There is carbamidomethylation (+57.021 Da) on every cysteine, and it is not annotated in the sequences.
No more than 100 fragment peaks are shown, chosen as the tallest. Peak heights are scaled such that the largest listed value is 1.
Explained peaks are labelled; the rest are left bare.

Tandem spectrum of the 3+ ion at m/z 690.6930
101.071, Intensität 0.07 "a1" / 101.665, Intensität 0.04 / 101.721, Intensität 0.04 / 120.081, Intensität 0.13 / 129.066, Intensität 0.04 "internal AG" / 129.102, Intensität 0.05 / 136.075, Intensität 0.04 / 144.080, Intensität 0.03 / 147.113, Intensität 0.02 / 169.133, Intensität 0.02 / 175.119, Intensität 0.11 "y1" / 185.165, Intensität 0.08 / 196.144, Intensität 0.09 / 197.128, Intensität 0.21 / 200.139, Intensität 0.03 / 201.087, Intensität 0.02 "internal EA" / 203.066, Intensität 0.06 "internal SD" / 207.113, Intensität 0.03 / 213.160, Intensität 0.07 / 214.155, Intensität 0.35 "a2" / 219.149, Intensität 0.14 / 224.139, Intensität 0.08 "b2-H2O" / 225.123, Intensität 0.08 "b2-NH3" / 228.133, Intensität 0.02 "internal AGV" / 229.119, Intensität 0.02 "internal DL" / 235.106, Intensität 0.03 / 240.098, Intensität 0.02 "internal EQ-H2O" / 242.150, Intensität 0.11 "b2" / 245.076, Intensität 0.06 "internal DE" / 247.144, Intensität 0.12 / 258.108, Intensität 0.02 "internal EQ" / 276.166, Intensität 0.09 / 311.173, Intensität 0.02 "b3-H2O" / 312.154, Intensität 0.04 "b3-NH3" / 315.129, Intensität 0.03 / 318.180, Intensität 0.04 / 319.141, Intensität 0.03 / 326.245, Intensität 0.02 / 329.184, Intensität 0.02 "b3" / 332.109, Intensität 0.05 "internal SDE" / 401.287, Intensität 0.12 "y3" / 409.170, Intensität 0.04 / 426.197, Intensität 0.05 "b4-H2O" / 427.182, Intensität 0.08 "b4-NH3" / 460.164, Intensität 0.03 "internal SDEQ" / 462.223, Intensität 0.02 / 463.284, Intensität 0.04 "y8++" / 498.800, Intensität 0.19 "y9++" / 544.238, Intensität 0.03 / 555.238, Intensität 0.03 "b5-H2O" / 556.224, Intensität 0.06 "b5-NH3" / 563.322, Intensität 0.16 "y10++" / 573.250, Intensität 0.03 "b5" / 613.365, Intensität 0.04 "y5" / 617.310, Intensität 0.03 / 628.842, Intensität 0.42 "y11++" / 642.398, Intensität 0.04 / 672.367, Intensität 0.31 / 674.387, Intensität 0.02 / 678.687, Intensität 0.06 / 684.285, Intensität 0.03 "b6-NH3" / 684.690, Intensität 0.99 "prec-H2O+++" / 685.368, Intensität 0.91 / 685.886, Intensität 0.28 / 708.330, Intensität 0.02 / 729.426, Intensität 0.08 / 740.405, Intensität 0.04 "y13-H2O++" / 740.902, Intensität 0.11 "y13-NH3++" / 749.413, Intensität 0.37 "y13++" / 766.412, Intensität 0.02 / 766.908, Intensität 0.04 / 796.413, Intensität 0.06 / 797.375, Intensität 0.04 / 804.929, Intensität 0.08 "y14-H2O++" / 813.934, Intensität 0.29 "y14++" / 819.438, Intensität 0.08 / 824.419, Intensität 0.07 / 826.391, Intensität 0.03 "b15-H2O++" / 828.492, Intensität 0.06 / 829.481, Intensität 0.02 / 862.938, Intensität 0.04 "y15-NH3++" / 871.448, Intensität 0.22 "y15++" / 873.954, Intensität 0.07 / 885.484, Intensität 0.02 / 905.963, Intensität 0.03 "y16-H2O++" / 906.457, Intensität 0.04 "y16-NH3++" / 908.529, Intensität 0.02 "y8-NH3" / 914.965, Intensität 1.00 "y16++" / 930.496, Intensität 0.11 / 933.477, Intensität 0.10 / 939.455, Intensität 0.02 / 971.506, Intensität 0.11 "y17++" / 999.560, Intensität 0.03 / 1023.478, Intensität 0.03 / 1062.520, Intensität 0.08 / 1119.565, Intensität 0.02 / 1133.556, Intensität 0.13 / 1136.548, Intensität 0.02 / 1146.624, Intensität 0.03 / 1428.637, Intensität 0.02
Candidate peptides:
- QLSDEQLMEAGVRPDLIR: very high
Modified residues: none; Error: -0.2 ppm; Cleavages seen: 12 of 17; Order taken from the database: Q6-L7, G11-R13, P14-D15
Another precursor seems to contribute: VFAENFPIADTR, 2+, precursor 690.35. Ions: b2 at 247.14 | y2 at 276.17 | b3 at 318.18 | y6 at 672.37 | b6 at 708.33 | y7 at 819.44 | y8 at 933.48 | y9 at 1062.52 | y10 at 1133.56

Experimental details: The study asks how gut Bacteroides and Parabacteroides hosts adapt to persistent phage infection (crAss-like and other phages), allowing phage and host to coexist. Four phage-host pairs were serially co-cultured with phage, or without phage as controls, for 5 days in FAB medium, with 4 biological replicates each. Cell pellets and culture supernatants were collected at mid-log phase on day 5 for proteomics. Peptides were generated by digestion with trypsin. Mass spectrometer Orbitrap Exploris 480, fragmentation HCD.